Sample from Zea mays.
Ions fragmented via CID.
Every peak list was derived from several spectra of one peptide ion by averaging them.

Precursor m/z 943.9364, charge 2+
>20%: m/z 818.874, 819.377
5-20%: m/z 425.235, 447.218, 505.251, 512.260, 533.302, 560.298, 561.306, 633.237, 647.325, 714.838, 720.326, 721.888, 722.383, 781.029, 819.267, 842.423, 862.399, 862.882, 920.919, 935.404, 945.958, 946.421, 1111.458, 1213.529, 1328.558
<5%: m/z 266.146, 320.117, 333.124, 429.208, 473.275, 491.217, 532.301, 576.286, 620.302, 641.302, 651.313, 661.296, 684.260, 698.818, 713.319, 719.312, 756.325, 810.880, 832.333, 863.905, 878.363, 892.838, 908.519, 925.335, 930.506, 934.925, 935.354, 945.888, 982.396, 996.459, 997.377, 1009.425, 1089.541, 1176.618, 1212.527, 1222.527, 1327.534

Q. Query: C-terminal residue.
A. Lysine, written K.

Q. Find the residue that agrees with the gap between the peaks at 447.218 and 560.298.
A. A gap of 113.080 fits leucine or isoleucine (L/I), residue mass 113.084.

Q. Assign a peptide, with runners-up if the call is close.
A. YSPVLN(deam)TDDAYAAQETK, probability 0.99

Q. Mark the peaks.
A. 505.251 (y4), 576.286 (y5 +A), 647.325 (y6 +A), 996.459 (y9 +DAY), 1111.458 (y10 +D), 1212.527 (y11 +T), 1327.534 (y12 +N(deam)), 818.874 (y15++ +PVL), 862.399 (y16++ +S), 447.218 (b4), 560.298 (b5 +L), 429.208 (b4-H2O), 1222.527 (b11-H2O), 532.301 (a5), 934.925 (parent-H2O++), 935.404 (parent-NH3++), 425.235 (PVLN(deam) internal), 641.302 (PVLN(deam)TD internal), 819.377 (y15++ M+1)

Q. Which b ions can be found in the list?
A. b4 and b5.

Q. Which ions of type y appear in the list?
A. y4, y5, y6, y9, y10, y11, y12, y15 and y16.

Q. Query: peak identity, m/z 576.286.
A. Peak at m/z 576.286, assigned y5: the last 5 residues (AQETK), charge 1+.